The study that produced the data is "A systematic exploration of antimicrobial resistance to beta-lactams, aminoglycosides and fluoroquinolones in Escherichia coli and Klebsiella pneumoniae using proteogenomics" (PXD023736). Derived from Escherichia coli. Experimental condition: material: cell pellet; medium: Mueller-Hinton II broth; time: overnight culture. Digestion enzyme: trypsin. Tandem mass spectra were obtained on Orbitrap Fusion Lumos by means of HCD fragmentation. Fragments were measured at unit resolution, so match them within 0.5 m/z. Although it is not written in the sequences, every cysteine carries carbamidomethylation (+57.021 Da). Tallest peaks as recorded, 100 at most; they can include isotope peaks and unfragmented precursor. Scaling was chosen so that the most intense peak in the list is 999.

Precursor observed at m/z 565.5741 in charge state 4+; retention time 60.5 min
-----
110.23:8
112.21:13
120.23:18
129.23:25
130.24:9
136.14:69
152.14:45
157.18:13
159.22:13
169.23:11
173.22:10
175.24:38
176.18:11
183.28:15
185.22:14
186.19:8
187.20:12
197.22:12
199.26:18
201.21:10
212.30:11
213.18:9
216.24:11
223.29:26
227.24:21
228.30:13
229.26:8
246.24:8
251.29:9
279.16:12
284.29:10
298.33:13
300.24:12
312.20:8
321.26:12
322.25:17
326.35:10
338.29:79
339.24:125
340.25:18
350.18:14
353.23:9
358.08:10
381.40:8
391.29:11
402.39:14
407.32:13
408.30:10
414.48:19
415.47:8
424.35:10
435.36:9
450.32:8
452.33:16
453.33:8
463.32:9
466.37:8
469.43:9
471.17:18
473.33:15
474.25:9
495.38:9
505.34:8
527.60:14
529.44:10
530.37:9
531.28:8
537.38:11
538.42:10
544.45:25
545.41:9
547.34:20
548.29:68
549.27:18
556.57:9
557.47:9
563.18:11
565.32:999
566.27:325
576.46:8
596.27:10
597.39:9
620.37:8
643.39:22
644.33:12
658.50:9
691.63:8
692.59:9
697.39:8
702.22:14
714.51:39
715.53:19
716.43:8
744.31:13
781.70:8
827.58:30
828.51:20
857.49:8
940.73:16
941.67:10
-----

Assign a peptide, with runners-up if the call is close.
  LSKLDNGEYDAIILAVAGLKR (prob. 0.99)

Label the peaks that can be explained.
Imm-Y (136.14) | y2++ (152.14) | y1-H2O (157.18) | a2 (173.22) | y1 (175.24) | b2 (201.21) | b5++ (279.16) | b3-NH3 (312.20) | b4-H2O (424.35) | y4 (473.33) | y10++ (527.60) | y5 (544.45) | y5 iso1 (545.41) | y11++ (563.18) | y12++ (620.37) | y6 (643.39) | y6 iso1 (644.33) | y13++ (702.22) | y7 (714.51) | y7 iso1 (715.53) | y8 (827.58) | y8 iso1 (828.51) | b8 (857.49) | y9 (940.73) | y9 iso1 (941.67)

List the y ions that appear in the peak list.
y1, y2, y4, y5, y6, y7, y8, y9, y10, y11, y12 and y13.

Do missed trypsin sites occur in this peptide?
The number of missed sites is 2: after K3 and K20.

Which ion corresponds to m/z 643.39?
For m/z 643.39, the assignment is y6: the last 6 residues (VAGLKR), charge 1+.